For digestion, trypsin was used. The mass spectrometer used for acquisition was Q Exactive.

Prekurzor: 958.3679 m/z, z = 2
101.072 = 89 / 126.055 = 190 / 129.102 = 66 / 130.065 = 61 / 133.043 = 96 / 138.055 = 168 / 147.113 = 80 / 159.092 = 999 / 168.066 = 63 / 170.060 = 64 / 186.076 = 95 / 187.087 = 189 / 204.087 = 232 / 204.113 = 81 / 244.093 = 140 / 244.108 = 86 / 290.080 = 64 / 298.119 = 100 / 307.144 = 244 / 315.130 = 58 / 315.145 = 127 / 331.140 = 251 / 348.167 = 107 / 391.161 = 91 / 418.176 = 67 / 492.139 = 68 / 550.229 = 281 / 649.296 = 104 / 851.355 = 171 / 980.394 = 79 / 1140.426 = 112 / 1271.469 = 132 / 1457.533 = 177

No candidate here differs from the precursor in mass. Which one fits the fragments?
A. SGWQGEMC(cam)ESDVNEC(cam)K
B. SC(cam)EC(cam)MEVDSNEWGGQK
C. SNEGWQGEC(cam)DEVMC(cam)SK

A, that is, SGWQGEMC(cam)ESDVNEC(cam)K. The counts of b and y ions that match are 10 for A, 1 for B and 1 for C.

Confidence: secure, 99%
Peak annotations: 101.072 = imm Q; 129.102 = y1-H2O; 133.043 = imm C(cam); 147.113 = y1; 159.092 = imm W; 244.093 = NE internal; 244.108 = GW internal; 290.080 = C(cam)E internal; 307.144 = y2; 315.130 = QGE internal; 315.145 = WQ internal; 331.140 = b3; 418.176 = y3-H2O; 492.139 = C(cam)ESD internal; 550.229 = y4; 649.296 = y5; 851.355 = y7; 980.394 = y8; 1140.426 = y9; 1271.469 = y10; 1457.533 = y12